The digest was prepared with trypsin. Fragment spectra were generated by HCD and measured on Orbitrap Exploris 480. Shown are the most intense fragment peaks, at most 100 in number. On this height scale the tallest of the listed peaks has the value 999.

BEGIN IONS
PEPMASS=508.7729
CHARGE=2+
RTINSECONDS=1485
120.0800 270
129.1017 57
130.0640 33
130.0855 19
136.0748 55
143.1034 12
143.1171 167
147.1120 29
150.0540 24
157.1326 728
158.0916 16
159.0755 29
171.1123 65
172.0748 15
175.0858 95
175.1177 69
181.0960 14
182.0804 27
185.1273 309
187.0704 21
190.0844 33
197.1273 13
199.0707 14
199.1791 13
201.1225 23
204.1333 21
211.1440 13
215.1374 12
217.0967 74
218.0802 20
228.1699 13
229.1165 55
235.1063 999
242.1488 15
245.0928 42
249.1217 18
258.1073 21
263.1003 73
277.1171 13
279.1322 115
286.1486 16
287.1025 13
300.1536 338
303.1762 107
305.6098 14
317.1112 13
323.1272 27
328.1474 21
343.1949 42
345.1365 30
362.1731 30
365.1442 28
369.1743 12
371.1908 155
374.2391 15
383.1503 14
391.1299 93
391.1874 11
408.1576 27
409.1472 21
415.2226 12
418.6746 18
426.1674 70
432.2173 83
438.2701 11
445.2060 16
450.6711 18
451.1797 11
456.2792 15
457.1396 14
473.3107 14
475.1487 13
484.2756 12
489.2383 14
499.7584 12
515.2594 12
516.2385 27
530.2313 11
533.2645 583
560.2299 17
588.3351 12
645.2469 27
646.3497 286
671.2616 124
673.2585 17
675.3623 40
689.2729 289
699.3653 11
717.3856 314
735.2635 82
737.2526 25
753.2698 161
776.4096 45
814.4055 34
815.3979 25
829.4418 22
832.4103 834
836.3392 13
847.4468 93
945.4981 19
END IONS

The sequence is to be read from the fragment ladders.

The neutral mass of the precursor (m/z 508.7729, 2+) is 1015.531 Da.

The y series is read from the C-terminus and starts from water plus a proton (19.018):
y1 175.1177: +156.0999 = R
y? 303.1762: +128.0585 = possibly Q, or A + G
y? 432.2173: +129.0411 = E
y? 533.2645: +101.0472 = T
y? 646.3497: +113.0852 = L/I
y? 717.3856: +71.0359 = A
y? 832.4103: +115.0247 = D
y? 945.4981: +113.0878 = L/I
Spacing between the final y ion and MH+: 71.04 = A

Reading from the N-terminal end, the b series starts at a proton (1.007):
b2 185.1273: +184.1200 = possibly A + L/I
b3 300.1536: +115.0263 = D
b4 371.1908: +71.0372 = A
b5 484.2756: +113.0848 = L/I

These steps get as far as ALDALTE(128.0585 Da)R, leaving the gaps open. Each L may be isoleucine.

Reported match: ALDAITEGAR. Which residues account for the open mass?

128.0585: GA, 128.059 by calculation
The whole peptide comes to 1015.530 Da, against 1015.531 measured.

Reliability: 99%
Labelled peaks: a2 (157.1326) | y1-NH3 (158.0916) | DA-CO internal (159.0755) | y1 (175.1177) | b2 (185.1273) | DA internal (187.0704) | IT-H2O internal (197.1273) | LD-CO internal (201.1225) | IT internal (215.1374) | LD internal (229.1165) | EGA internal (258.1073) | y3-NH3 (286.1486) | b3 (300.1536) | y3 (303.1762) | a4 (343.1949) | b4 (371.1908) | y4 (432.2173) | a5 (456.2792) | b5 (484.2756) | y5-H2O (515.2594) | y5-NH3 (516.2385) | y5 (533.2645) | y6 (646.3497) | y7 (717.3856) | y8-H2O (814.4055) | y8 (832.4103) | y9 (945.4981)